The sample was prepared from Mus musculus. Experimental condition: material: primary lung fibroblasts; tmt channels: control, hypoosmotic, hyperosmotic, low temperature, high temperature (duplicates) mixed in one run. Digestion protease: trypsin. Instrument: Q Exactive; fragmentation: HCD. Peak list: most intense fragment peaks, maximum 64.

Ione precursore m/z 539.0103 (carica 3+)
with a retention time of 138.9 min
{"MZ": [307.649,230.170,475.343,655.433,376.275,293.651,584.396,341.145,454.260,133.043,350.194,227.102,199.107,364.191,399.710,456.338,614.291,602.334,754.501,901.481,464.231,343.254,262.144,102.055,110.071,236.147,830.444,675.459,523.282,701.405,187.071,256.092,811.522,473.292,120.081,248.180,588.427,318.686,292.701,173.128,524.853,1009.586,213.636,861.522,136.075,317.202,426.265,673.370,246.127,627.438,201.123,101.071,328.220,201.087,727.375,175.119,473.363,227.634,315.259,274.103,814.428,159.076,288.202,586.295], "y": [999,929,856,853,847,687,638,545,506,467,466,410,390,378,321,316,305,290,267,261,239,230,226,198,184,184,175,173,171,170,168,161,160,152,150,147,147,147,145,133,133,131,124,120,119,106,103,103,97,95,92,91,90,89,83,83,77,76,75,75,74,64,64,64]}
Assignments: imm(Q) (101.071), imm(E) (102.055), whole tag (230.170), GES-H2O internal (256.092), GES internal (274.103), a1 (315.259), b1 (343.254), y1 (376.275), b2 (456.338), y2 (475.343), b3 (584.396), y3 (588.427), a4 (627.438), b4 (655.433), y4 (675.459), b5 (754.501), b6 (811.522), y6 (861.522), b8-H2O (1009.586)
Candidate: (+229.16)-LIQAVGESLVK(+229.16)
ID confidence: 99%
Could also be: none in contention
Mods: a TMT 6/10/11-plex tag on the N-terminus and a TMT 6/10/11-plex tag on K11; Formula: C68[13C]8H133N15[15N]2O20; Error: -1.9 ppm; Backbone bonds with an ion: 10 of 10; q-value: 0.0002; From protein: GRIP and coiled-coil domain-containing protein 2 (Gcc2, Q8CHG3); Residues: 773-783; Taxon: Mus musculus